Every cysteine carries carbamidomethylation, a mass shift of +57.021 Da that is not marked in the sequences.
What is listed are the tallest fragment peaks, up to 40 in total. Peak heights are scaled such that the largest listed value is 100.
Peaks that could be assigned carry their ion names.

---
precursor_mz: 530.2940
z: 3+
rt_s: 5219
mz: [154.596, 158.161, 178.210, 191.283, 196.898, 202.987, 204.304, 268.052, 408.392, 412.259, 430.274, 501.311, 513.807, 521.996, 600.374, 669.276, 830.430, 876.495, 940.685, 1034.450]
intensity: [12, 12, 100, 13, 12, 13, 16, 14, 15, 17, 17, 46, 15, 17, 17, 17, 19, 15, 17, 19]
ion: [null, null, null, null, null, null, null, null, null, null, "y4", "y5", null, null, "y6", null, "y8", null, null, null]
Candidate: SAGLFGLLDDVAALAR (fairly confident)
Modified residues: none | Molecular formula: C71H117N19O22 | Theoretical neutral mass: 1587.8621 Da | Matched intensity: 24% | Bond coverage: 4 of 15 | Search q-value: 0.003 | Organism: Mycolicibacterium smegmatis | Precursor neutral mass: 1587.860 Da | Residues whose order the peaks leave open: S1-L8, A13-R16

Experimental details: Sample origin: Mycolicibacterium smegmatis. Proteolysis was carried out with trypsin. Tandem mass spectra were obtained on Orbitrap Fusion Lumos by means of HCD fragmentation.